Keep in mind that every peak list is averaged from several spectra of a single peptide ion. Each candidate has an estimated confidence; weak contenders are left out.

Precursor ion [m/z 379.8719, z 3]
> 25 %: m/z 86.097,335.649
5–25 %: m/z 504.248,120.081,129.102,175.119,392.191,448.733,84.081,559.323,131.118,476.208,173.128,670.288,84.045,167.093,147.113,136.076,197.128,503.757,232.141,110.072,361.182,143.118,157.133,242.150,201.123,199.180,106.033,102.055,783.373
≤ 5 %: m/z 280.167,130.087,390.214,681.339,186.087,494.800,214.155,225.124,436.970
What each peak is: 175.119: y1 +R, 232.141: y2 +G, 361.182: y3 +E, 476.208: y4 +D, 670.288: y5 +H[Carbamidomethyl], 335.649: y5++, 783.373: y6 +L, 392.191: y6++, 448.733: y7++ +L, 242.150: b2 +LQ, 503.757: y8-H2O++, 504.248: y8-NH3++, 225.124: b2-NH3, 214.155: a2, 84.045: imm. E-H2O, 86.097: imm. L/I, 102.055: imm. E, 110.072: imm. H
Match: LQLLH[Carbamidomethyl]DEGR
Est. probability: 0.98
Elemental formula: C48H80N16O16 | Protein: Protein YciI (yciI, P0AB55) | Species: Escherichia coli

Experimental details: Source organism: Escherichia coli. Peptide fragmentation: HCD.